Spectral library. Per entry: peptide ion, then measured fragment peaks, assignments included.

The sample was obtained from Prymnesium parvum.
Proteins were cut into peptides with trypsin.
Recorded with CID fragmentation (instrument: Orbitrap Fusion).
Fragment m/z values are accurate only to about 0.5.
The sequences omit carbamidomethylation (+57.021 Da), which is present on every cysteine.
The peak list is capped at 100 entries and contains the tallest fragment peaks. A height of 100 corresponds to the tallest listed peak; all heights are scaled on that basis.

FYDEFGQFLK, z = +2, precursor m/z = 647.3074
245.11 = 2% | 260.20 = 3% = y2 | 261.15 = 1% | 283.19 = 53% = a2 | 284.13 = 6%
289.24 = 1% | 311.15 = 27% = b2 | 311.85 = 2% | 312.23 = 2% | 360.10 = 2%
360.42 = 1% | 392.22 = 3% | 407.32 = 18% = y3 | 408.23 = 5% | 426.22 = 17% = b3
427.01 = 3% | 492.25 = 2% | 492.87 = 1% | 510.21 = 2% | 527.20 = 3% = a4
528.18 = 1% | 535.40 = 9% = y4 | 537.31 = 4% = b4-H2O | 539.16 = 2% | 544.83 = 1%
555.15 = 18% = b4 | 556.28 = 3% = b4+i | 560.17 = 1% | 560.66 = 2% | 573.81 = 3% = y9^2
574.29 = 1% | 584.15 = 1% | 592.40 = 38% = y5 | 593.37 = 7% = y5+i | 593.85 = 1%
608.23 = 1% | 624.78 = 1% | 629.34 = 3% | 635.29 = 1% | 635.70 = 2%
638.22 = 6% | 638.92 = 10% | 657.16 = 1% | 658.20 = 2% | 674.35 = 4% = a5
684.35 = 2% = b5-H2O | 690.13 = 1% | 693.88 = 1% | 694.39 = 2% | 702.39 = 13% = b5
703.32 = 4% = b5+i | 739.43 = 32% = y6 | 740.40 = 11% = y6+i | 741.20 = 1% | 743.29 = 1%
758.25 = 1% | 758.87 = 3% | 759.38 = 2% | 840.43 = 2% | 840.96 = 1%
850.49 = 1% | 851.27 = 1% | 868.49 = 16% = y7 | 869.00 = 1% | 869.44 = 8%
869.85 = 1% | 870.15 = 2% | 887.24 = 5% = b7 | 887.68 = 2% | 965.54 = 1%
966.44 = 2% = y8-NH3 | 982.79 = 1% | 983.51 = 100% = y8 | 984.52 = 48% = y8+i | 1016.41 = 2%
1017.44 = 1% | 1034.39 = 4% = b8 | 1035.49 = 2% = b8+i | 1130.47 = 3% = b9-NH3 | 1146.47 = 4% = y9
1146.91 = 1% | 1147.49 = 18% = b9 | 1147.91 = 1% | 1148.49 = 10%
Probability: 0.99

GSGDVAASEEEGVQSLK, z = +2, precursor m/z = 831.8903
346.98 = 8% | 359.13 = 8% | 373.29 = 8% | 388.16 = 7% = a5 | 398.08 = 6%
416.15 = 6% = b5 | 427.18 = 8% | 440.15 = 7% | 441.25 = 10% | 453.09 = 15%
462.18 = 73% | 477.20 = 6% | 485.24 = 6% | 486.24 = 8% | 487.37 = 6%
496.08 = 6% | 511.23 = 5% | 514.29 = 5% | 521.25 = 6% | 521.94 = 6%
540.15 = 9% | 543.23 = 12% | 571.47 = 7% | 573.33 = 13% | 574.44 = 16% = y5
611.14 = 9% | 613.39 = 9% = y6-H2O | 626.34 = 6% | 631.38 = 6% = y6 | 642.79 = 6%
645.33 = 15% = b8 | 647.16 = 6% | 649.46 = 6% | 651.98 = 6% | 659.83 = 6%
667.40 = 17% | 682.55 = 6% | 685.41 = 21% | 698.94 = 7% | 702.77 = 7%
703.37 = 12% | 710.39 = 7% | 711.82 = 6% | 712.87 = 7% | 714.29 = 7%
715.53 = 6% | 717.04 = 7% | 726.41 = 6% | 729.29 = 6% | 742.46 = 6% = y7-H2O
743.40 = 12% = y7-NH3 | 745.30 = 7% | 749.80 = 7% | 752.38 = 27% | 753.38 = 6%
761.27 = 7% | 766.37 = 6% | 767.44 = 7% | 768.05 = 5% | 769.39 = 12%
770.67 = 14% | 772.45 = 8% | 774.69 = 5% | 777.99 = 10% | 787.26 = 16%
789.42 = 7% | 791.02 = 8% | 794.42 = 10% | 795.39 = 6% | 799.32 = 19%
800.81 = 5% | 803.61 = 8% | 804.83 = 10% | 808.33 = 11% | 809.84 = 16%
813.40 = 100% | 814.09 = 9% | 814.66 = 15% | 819.43 = 27% | 822.52 = 17%
822.92 = 27% = precursor-H2O^2 | 823.28 = 11% | 872.35 = 6% | 889.57 = 8% = y8 | 890.51 = 6%
893.50 = 6% | 919.63 = 10% | 935.74 = 8% | 973.88 = 9% | 989.08 = 10%
1018.62 = 6% = y9 | 1020.27 = 5% | 1091.55 = 5% | 1105.63 = 33% = y10 | 1138.23 = 6%
1176.74 = 20% = y11 | 1247.58 = 13% = y12 | 1272.19 = 5% | 1280.32 = 7% | 1287.51 = 10%
Probability: 0.99

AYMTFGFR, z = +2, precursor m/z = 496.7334
175.19 = 2% = y1 | 207.15 = 38% = a2 | 233.12 = 1% | 235.13 = 40% = b2 | 235.61 = 1%
321.13 = 13% | 322.25 = 5% = y2 | 366.13 = 18% = b3 | 370.69 = 2% | 379.23 = 30% = y3
379.67 = 17% = y6^2 | 395.19 = 2% | 395.70 = 4% | 396.25 = 3% | 422.25 = 2%
449.19 = 3% = b4-H2O | 461.23 = 5% = y7^2 | 466.83 = 1% | 467.29 = 18% = b4 | 478.76 = 1%
487.27 = 1% | 487.74 = 70% = precursor-H2O^2 | 488.32 = 2% | 490.56 = 2% | 526.31 = 28% = y4
586.07 = 1% | 595.36 = 1% | 596.29 = 10% = b5-H2O | 614.33 = 12% = b5 | 626.87 = 1%
627.38 = 55% = y5 | 650.78 = 1% | 653.41 = 1% | 671.24 = 2% = b6 | 697.32 = 2%
698.35 = 1% | 740.45 = 2% = y6-H2O | 758.40 = 100% = y6 | 790.51 = 2% | 791.37 = 1%
818.46 = 2% = b7
Probability: 0.99

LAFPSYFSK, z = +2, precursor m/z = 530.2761
157.09 = 7% = a2 | 171.15 = 1% | 185.12 = 35% = b2 | 186.13 = 2% | 199.16 = 18%
226.09 = 1% | 227.21 = 22% | 228.34 = 2% | 234.25 = 1% | 244.22 = 7%
259.19 = 2% | 270.24 = 1% | 286.13 = 1% | 287.13 = 30% | 287.56 = 1%
288.13 = 5% | 332.21 = 48% = b3 | 332.76 = 2% | 333.25 = 9% | 340.20 = 3%
357.24 = 4% | 365.21 = 2% | 381.26 = 2% | 385.22 = 2% | 403.95 = 1%
417.21 = 3% | 417.65 = 6% | 428.25 = 1% | 429.21 = 3% | 434.25 = 1%
438.25 = 76% = y7^2 | 438.74 = 29% | 439.22 = 2% | 457.33 = 1% | 458.27 = 2%
466.09 = 1% | 468.86 = 1% | 469.39 = 3% | 473.14 = 1% | 474.19 = 1%
486.49 = 1% | 494.36 = 1% | 495.21 = 1% | 496.63 = 1% | 498.25 = 1%
503.34 = 2% | 505.27 = 1% | 510.22 = 1% | 512.33 = 4% | 521.19 = 2%
521.65 = 6% | 522.08 = 1% | 524.47 = 1% | 591.30 = 7% | 605.48 = 1%
631.37 = 4% = y5 | 632.23 = 3% | 634.30 = 2% | 666.26 = 1% | 678.47 = 4%
679.12 = 1% | 703.38 = 4% | 704.50 = 2% | 710.05 = 1% | 720.44 = 7%
721.37 = 1% | 721.84 = 1% | 728.40 = 100% = y6 | 729.42 = 47% = y6+i | 757.56 = 2%
788.42 = 1% | 791.35 = 2% | 816.52 = 6% | 817.48 = 2% | 833.53 = 57%
834.50 = 21% | 835.18 = 1% | 875.48 = 66% = y7 | 876.44 = 35% = y7+i | 913.46 = 1%
946.53 = 5% = y8 | 947.52 = 2% = y8+i
Probability: 0.99